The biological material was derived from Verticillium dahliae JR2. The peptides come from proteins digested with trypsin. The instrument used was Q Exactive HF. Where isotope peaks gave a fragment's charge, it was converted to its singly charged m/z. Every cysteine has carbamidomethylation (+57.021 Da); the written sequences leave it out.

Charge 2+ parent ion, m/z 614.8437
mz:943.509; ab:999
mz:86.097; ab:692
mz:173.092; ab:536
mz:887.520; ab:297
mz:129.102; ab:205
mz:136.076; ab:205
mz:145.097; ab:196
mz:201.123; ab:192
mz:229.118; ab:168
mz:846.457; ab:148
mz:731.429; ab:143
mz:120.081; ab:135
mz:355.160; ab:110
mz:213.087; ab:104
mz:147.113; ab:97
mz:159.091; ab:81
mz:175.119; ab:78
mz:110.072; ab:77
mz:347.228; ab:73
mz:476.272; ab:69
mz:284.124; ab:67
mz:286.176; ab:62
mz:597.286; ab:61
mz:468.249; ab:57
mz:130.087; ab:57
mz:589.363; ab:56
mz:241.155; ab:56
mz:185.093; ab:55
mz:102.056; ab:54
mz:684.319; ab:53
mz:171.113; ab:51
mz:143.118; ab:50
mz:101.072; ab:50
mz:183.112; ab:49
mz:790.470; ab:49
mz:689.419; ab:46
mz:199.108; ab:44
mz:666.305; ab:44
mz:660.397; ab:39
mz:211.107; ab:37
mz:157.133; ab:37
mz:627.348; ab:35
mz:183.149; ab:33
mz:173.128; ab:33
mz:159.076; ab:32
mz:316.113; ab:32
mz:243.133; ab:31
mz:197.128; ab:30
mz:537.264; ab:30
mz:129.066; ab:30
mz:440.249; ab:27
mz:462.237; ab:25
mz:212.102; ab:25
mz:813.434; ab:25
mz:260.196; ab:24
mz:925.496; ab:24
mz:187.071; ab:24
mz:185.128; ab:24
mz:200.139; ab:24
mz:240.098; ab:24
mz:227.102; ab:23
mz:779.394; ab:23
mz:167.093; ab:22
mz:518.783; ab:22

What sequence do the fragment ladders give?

Converting the precursor at m/z 614.8437 (2+) to neutral mass gives 1227.673 Da.

Beginning at water plus a proton (19.018), read the y ions from the C-terminus:
y1 147.113: +128.095 = K
y2 260.196: +113.083 = L/I
y3 347.228: +87.032 = S
y4 476.272: +129.044 = E
y6 660.397: +184.125 = tentatively A + L/I, order unknown
y7 731.429: +71.032 = A
y8 846.457: +115.028 = D
y9 943.509: +97.052 = P
MH+ - last y ion: 285.17 = an unresolved gap

b series read N-terminus first; origin at a proton (1.007):
b2 173.092: +172.085 = tentatively A + T, order unknown
b3 286.176: +113.084 = L/I

From these steps alone: {172.085}LPDA{184.125}ESLK. Each L may be isoleucine.

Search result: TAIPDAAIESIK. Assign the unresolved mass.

- TA: calculated 172.085, observed 172.085
- AI: calculated 184.121, observed 184.125
The whole peptide comes to 1227.671 Da, against 1227.673 measured.

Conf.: almost certain, 99%
Explained peaks:
86.097,imm. L/I
102.056,imm. E
129.102,y1-H2O
130.087,y1-NH3
145.097,a2
147.113,y1
157.133,int(AI-CO)
159.076,int(DA-CO)
173.092,b2
173.128,int(SI-CO)
183.112,int(SI-H2O)
185.093,int(PD-CO)
185.128,int(AI)
187.071,int(DA)
201.123,int(SI)
213.087,int(PD)
243.133,int(IE)
260.196,y2
284.124,int(PDA)
286.176,b3
347.228,y3
355.160,int(PDAA)
468.249,int(PDAAI)
476.272,y4
597.286,int(PDAAIE)
660.397,y6
731.429,y7
846.457,y8
925.496,y9-H2O
943.509,y9